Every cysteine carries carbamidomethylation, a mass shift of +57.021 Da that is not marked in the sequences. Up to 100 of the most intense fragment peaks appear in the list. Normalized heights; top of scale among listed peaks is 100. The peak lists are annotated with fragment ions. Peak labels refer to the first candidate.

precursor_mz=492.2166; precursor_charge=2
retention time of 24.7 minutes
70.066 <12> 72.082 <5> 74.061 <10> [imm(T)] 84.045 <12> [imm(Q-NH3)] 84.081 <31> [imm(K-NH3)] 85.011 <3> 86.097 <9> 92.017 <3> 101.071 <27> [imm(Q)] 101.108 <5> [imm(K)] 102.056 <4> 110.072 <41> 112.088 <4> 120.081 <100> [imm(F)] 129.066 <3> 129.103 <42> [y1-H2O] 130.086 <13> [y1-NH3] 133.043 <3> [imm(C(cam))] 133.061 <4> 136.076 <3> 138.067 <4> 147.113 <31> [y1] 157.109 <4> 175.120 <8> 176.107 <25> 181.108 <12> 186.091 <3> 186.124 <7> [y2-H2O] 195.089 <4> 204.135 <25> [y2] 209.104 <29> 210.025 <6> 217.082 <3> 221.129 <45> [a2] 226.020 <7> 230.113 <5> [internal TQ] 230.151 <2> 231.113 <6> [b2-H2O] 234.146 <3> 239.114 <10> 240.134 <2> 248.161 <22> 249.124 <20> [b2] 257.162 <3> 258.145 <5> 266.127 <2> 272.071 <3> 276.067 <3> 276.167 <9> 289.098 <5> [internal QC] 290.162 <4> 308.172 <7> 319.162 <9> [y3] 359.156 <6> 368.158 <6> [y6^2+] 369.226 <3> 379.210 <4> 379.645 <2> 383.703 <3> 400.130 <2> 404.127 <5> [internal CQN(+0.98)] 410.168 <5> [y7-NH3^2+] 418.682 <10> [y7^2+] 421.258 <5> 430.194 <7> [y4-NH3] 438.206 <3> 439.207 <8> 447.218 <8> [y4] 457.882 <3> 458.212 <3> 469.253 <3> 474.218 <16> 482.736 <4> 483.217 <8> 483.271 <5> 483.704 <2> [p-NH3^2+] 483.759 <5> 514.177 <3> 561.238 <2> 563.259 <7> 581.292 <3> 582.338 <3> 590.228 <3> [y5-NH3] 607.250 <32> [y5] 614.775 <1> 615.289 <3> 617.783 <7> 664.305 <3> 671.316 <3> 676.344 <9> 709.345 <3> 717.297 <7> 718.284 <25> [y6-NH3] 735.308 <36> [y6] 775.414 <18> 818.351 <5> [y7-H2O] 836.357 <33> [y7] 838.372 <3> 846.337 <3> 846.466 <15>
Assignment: FTQCQN(+0.98)GK [secure]
Mods: deamidation on N6
Chemical formula: C40H62N12O15S
Intensity explained: 56%
Bonds covered: 7 of 7
Protein match: Structural maintenance of chromosomes protein 2 (SMC2, O95347)
Location: 1171-1178
Order taken from the database: none

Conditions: The sample originates from Homo sapiens. Conditions of this sample: material: glioblastoma cell line cells. Fragmentation technique: HCD.